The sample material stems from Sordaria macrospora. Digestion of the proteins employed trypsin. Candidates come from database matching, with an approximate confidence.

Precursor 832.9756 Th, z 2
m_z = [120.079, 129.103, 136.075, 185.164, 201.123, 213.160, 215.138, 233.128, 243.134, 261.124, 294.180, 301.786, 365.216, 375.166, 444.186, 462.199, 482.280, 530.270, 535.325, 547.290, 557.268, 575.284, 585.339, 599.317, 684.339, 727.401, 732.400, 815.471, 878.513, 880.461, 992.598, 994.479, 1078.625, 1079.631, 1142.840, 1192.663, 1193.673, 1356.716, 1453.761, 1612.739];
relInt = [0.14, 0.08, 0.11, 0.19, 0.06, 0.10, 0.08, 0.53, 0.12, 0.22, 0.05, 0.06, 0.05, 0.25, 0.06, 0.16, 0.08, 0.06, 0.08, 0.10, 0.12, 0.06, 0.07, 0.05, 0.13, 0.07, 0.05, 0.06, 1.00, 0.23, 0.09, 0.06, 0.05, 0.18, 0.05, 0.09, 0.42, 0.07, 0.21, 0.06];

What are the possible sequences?
LVPYNSLPFVGLAFK (near certain, 99%)

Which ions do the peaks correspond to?
120.079 → immonium F
129.103 → y1-H2O
136.075 → immonium Y
185.164 → a2
213.160 → b2
294.180 → y2
365.216 → y3
375.166 → PYN internal
462.199 → PYNS internal
535.325 → y5
575.284 → PYNSL internal
585.339 → PFVGLA internal
878.513 → y8
1078.625 → y10
1192.663 → y11

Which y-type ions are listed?
y2, y3, y5, y8, y10 and y11.

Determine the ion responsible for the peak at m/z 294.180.
The annotation at m/z 294.180 is y2, which stands for the last 2 residues (FK), charge 1+.

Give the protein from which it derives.
Elongation factor G, mitochondrial (MEF1, A0A8S9A0X7), residues 401 to 415.

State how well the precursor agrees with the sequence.
The calculated m/z comes out at 832.9742, for an error of +1.7 ppm.